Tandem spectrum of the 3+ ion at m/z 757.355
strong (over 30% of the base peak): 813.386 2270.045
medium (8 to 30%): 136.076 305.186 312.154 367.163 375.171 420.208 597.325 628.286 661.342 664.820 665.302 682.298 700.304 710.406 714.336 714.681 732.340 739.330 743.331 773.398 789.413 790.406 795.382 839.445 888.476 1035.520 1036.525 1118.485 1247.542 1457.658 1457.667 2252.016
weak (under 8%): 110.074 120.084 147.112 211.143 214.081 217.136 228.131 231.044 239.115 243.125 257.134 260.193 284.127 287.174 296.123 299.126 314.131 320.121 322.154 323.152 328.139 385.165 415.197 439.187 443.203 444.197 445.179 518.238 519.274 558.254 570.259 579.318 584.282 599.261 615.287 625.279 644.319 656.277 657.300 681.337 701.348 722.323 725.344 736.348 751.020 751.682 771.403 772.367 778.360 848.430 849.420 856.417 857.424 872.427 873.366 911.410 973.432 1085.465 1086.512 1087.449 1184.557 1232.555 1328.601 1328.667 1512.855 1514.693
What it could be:
1. NPYSHTIPIC[+305.0682]EISYSLK [fairly confident]
PTMs: glutathionylation on C10; Share of listed intensity explained: 34%; Precursor neutral mass: 2269.043 Da; Order not fixed by the main ion series: N1-Y3, S4-H5, P8-I9, S13-S15
Peaks accounted for:
ion	m/z
immonium H	110.074
immonium Y	136.076
y1	147.112
y2	260.193
b3	375.171
b4-NH3	445.179
y5-H2O	579.318
y5	597.325
b5	599.261
b6-H2O	682.298
b6	700.304
y6	710.406
p-NH3^3+	751.682
b7-H2O	795.382
b7	813.386
y7	839.445
y8	1247.542
y10	1457.667
p	2270.045

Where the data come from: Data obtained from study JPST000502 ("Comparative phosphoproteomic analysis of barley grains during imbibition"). Sample conditions: organism: Hordeum vulgare; strain: Golden Promise; material: embryo; extract: phosphopeptide enrichment (HAMMOC, titania). Peptides were produced with trypsin as the protease. The peptides were measured on TripleTOF 5600.